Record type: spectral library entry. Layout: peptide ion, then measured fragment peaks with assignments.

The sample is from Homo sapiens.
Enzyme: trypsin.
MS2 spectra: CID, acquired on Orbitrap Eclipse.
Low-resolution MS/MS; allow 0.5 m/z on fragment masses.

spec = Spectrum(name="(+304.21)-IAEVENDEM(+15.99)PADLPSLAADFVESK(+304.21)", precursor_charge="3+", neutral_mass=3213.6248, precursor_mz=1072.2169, mzs=[451.34, 521.13, 522.16, 538.33, 667.44, 668.46, 676.48, 734.55, 766.48, 791.07, 818.09, 846.48, 874.52, 913.59, 932.72, 957.36, 1006.22, 1014.61, 1028.56, 1099.61, 1100.61, 1170.60, 1171.60, 1204.63, 1205.62, 1225.29, 1274.89, 1339.45, 1351.64, 1352.66, 1382.90, 1467.81, 1468.86, 1519.72, 1623.16, 1624.25, 1634.73, 1747.84, 1748.84, 1749.86], intensities=[23, 32, 11, 25, 43, 11, 12, 48, 23, 14, 23, 10, 48, 14, 71, 11, 14, 11, 20, 23, 10, 31, 12, 18, 11, 14, 23, 14, 100, 51, 13, 58, 31, 11, 12, 12, 16, 48, 38, 15], label=["y1", "", "", "y2", "y3", "y3 iso1", "b9^2", "y11^2", "y4", "y12^2", "b12^2", "b5", "b13^2", "y5", "y15^2", "", "y16^2", "", "y6", "y7", "y7 iso1", "y8", "y8 iso1", "b8", "b8 iso1", "b20^2", "b21^2", "b22^2", "b9", "b9 iso1", "b23^2", "y11", "y11 iso1", "b11", "", "", "b12", "b13", "b13 iso1", ""])
Estimated confidence: 98%